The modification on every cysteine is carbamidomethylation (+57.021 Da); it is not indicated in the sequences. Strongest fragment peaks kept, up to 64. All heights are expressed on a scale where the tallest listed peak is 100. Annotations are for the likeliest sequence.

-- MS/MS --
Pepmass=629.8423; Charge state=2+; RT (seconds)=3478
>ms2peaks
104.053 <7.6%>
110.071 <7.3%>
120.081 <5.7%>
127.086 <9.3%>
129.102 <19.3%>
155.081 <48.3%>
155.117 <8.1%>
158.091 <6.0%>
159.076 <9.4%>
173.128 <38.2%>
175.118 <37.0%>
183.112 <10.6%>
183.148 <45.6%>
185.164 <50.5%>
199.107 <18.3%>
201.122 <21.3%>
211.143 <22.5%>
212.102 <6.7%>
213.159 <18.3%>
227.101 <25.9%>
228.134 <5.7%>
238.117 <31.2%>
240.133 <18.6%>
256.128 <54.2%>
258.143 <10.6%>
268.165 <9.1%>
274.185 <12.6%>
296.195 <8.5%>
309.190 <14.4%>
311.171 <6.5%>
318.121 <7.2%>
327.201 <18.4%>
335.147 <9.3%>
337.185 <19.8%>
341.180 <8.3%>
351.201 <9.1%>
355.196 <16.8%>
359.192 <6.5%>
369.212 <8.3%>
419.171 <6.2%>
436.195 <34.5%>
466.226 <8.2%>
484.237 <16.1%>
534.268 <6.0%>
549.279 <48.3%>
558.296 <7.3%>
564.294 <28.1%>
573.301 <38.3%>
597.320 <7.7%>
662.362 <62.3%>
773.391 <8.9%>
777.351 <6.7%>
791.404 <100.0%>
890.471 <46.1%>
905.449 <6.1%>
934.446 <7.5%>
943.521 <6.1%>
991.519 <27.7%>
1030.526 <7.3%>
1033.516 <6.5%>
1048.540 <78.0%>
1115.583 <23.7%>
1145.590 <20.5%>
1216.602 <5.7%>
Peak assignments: 175.118 is y1 +R, 335.147 is y2 +C, 436.195 is y3 +T, 549.279 is y4 +L, 662.362 is y5 +I, 791.404 is y6 +E, 890.471 is y7 +V, 991.519 is y8 +T, 1048.540 is y9 +G, 1145.590 is y10 +P, 573.301 is y10²⁺, 211.143 is b2 +LP, 268.165 is b3 +G, 369.212 is b4 +T, 597.320 is b6 +VE, 158.091 is y1-NH3, 318.121 is y2-NH3, 419.171 is y3-NH3, 773.391 is y6-H2O, 1030.526 is y9-H2O, 564.294 is y10-H2O²⁺, 351.201 is b4-H2O, 183.148 is a2, 127.086 is int PG-CO, 155.081 is int PG, 159.076 is int GT, 173.128 is int TV-CO, 183.112 is int TV-H2O, 201.122 is int TV, 238.117 is int PGT-H2O, 240.133 is int GTV-H2O, 256.128 is int PGT, 258.143 is int GTV, 355.196 is int PGTV, 484.237 is int PGTVE
Top candidate: LPGTVEILTCR [99%]
Modified residues: only the fixed ones | Molecular formula: C54H95N15O17S | Matched intensity: 73% | Bond coverage: 10 of 10 | Species: Nitrospira moscoviensis

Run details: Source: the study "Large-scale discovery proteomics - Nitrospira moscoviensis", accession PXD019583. Species: Nitrospira moscoviensis. Protein digestion was performed with trypsin. Source instrument: Q Exactive.